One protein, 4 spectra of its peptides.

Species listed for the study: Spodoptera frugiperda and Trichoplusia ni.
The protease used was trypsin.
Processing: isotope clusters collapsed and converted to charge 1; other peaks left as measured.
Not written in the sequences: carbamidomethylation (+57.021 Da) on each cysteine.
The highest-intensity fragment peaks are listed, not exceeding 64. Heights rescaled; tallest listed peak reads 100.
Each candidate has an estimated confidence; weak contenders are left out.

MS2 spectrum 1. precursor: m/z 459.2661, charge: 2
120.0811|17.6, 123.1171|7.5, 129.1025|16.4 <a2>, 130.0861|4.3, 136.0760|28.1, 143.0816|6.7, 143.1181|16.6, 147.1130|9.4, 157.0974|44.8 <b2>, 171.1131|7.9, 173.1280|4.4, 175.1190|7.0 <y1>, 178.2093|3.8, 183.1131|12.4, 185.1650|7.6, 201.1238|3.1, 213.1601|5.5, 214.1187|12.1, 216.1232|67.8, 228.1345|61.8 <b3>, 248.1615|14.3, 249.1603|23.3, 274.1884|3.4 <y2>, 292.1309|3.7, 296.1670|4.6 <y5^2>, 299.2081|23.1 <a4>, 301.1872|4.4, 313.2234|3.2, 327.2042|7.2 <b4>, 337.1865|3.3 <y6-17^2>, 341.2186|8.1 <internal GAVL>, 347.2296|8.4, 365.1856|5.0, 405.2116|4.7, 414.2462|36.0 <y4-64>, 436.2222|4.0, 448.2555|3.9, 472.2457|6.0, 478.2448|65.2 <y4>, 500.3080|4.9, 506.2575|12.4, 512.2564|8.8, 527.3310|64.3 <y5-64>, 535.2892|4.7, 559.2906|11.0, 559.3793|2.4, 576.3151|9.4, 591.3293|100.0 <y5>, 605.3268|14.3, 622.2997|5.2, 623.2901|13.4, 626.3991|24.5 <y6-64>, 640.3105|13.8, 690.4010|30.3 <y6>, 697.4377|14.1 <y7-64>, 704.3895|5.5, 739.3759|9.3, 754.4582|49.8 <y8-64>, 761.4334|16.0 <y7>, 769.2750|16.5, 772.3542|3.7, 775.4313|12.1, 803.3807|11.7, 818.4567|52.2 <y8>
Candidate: VGAVLGM(ox)VR - 99%

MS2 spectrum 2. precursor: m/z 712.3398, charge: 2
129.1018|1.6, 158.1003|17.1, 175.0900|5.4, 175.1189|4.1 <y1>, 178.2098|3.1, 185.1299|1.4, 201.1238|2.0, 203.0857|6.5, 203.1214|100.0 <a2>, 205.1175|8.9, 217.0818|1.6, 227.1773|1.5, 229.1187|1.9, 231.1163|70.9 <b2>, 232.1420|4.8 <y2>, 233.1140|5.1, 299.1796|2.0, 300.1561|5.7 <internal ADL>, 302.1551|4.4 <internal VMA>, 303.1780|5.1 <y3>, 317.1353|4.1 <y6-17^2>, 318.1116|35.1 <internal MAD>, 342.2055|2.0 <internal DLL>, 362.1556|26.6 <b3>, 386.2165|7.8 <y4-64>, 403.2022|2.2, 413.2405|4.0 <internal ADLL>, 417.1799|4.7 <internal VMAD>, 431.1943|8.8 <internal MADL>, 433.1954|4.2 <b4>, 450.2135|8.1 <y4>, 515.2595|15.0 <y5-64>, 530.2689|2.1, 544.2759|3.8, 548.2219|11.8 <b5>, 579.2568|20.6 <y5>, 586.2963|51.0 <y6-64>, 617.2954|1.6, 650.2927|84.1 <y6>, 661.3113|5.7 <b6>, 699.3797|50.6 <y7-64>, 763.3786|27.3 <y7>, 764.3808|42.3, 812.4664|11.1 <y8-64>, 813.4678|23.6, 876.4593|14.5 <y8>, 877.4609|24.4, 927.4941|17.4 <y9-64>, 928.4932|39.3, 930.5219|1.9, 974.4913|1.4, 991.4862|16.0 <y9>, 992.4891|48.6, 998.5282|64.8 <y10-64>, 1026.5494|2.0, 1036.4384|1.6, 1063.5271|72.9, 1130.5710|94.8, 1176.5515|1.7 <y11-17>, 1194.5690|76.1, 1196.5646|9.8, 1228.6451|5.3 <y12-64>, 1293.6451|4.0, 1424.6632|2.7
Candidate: MVMADLLAEM(ox)AGR - 99%

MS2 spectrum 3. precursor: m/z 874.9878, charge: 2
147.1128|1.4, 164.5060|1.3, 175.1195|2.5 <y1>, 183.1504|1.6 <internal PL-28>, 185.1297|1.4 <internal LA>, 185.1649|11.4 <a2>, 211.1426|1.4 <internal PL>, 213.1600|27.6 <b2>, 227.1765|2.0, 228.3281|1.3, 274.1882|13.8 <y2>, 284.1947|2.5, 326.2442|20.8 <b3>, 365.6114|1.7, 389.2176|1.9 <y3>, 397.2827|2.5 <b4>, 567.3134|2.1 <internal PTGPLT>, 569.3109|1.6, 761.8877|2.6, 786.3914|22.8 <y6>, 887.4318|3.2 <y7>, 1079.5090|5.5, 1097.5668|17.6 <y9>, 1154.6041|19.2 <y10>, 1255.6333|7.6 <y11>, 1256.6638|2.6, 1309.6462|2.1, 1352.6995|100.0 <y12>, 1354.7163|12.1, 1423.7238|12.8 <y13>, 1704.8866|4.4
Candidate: LVLAPTGPLTPYHDVR - 99%

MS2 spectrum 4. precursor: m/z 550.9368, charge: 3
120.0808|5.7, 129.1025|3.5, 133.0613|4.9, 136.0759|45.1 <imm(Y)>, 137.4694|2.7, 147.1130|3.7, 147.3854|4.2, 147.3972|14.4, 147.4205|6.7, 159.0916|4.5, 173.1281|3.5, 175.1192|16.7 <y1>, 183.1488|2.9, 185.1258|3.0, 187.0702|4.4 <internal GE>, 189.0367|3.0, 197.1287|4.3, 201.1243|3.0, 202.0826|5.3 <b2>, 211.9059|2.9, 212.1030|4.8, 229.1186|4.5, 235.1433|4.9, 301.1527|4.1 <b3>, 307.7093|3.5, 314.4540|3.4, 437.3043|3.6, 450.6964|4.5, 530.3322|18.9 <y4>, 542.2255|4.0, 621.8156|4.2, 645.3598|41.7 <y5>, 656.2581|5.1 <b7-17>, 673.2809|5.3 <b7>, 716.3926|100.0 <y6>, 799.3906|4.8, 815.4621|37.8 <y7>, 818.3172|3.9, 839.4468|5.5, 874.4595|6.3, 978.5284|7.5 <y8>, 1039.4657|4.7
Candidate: NSVGEDAYVADELIR - 99%

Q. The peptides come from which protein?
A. Aminopeptidase W07G4.4 (LOC113506144, A0A7E5WVD4, Trichoplusia ni).

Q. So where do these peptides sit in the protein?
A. LVLAPTGPLTPYHDVR (71-86), VGAVLGMVR (309-317), NSVGEDAYVADELIR (318-332), MVMADLLAEMAGR (350-362).

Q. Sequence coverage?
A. 10% of the protein: 53 of 510 residues.